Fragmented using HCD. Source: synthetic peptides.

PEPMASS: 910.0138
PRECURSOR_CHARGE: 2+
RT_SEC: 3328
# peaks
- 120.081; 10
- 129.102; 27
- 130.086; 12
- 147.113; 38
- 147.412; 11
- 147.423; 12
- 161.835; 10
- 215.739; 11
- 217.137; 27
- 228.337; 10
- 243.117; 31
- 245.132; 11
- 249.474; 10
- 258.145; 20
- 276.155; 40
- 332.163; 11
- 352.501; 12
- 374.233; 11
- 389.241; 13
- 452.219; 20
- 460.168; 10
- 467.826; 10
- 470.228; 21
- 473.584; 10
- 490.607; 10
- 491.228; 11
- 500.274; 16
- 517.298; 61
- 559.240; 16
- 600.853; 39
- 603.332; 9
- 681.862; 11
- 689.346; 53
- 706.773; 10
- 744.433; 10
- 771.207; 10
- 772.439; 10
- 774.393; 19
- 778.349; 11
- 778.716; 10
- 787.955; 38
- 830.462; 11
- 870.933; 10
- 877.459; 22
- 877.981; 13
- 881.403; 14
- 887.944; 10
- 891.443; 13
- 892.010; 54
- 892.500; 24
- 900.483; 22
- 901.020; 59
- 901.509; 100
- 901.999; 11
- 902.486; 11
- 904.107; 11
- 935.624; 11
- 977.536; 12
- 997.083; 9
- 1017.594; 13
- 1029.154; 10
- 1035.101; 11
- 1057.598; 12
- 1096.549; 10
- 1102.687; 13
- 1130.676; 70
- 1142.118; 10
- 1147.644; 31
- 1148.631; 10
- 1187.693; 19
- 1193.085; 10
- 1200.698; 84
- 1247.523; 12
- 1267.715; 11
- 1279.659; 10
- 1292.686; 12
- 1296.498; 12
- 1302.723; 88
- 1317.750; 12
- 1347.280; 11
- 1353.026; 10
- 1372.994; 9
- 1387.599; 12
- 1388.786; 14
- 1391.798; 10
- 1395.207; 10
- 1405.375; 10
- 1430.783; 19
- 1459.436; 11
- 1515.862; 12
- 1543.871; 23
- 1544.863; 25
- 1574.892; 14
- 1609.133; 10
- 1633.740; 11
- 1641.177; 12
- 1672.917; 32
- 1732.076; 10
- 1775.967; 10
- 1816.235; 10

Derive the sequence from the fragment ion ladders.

Precursor at m/z 910.0138 and 2+, hence neutral mass 1818.013 Da.

y series read C-terminus first; origin at water plus a proton (19.018):
y1 147.113: +128.095 = K
y2 276.155: +129.042 = E
y3 389.241: +113.086 = L/I
y4 517.298: +128.057 = Q
y6 689.346: +172.048 = a gap consistent with D + G
y8 901.509: +212.163 = a gap consistent with L/I + V
y9 1057.598: +156.089 = R
y11 1317.750: +260.152 = a gap consistent with F + L/I
y12 1388.786: +71.036 = A
y14 1574.892: +186.106 = a gap consistent with S + V
Taking the last y ion from MH+ leaves 244.13 = a gap consistent with F + P, or L/I + M

b ions read from the N-terminal end; the starting point is a proton (1.007):
b2 245.132: +244.125 = a gap consistent with F + P, or L/I + M
b3 332.163: +87.031 = S
b 1017.594: +685.431 = a gap, left open
b 1130.676: +113.082 = L/I
b 1187.693: +57.017 = G
b 1302.723: +115.030 = D
b 1430.783: +128.060 = Q
b 1543.871: +113.088 = L/I
b 1672.917: +129.046 = E
From the end of the b ladder to the whole peptide (MH+, less water): 128.09 = K

Between the cleavages of b 332.163 and y 1388.786, by the precursor mass: 99.08 = V
Between the cleavages of b 1017.594 and y 901.509, by the precursor mass: 99.08 = V

So far the sequence reads [gap 244.125]SVA[gap 260.152]RVLGDQLEK, with masses in place of the unread parts. Read L as L or I.

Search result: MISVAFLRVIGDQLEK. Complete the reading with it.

244.125: MI, 244.125 by calculation
260.152: FL, 260.152 by calculation
Peptide mass: 1818.007 Da (calculated).

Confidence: 0.99
Explained peaks: 120.081 (immonium F) | 129.102 (y1-H2O) | 130.086 (y1-NH3) | 147.113 (y1) | 217.137 (a2) | 245.132 (b2) | 258.145 (y2-H2O) | 276.155 (y2) | 332.163 (b3) | 389.241 (y3) | 500.274 (y4-NH3) | 517.298 (y4) | 689.346 (y6) | 744.433 (y13++) | 772.439 (b14++) | 787.955 (y14++) | 901.509 (y8) | 1017.594 (b9) | 1057.598 (y9) | 1102.687 (a10) | 1130.676 (b10) | 1187.693 (b11) | 1302.723 (b12) | 1317.750 (y11) | 1388.786 (y12) | 1430.783 (b13) | 1543.871 (b14) | 1544.863 (b14 13C) | 1574.892 (y14) | 1672.917 (b15)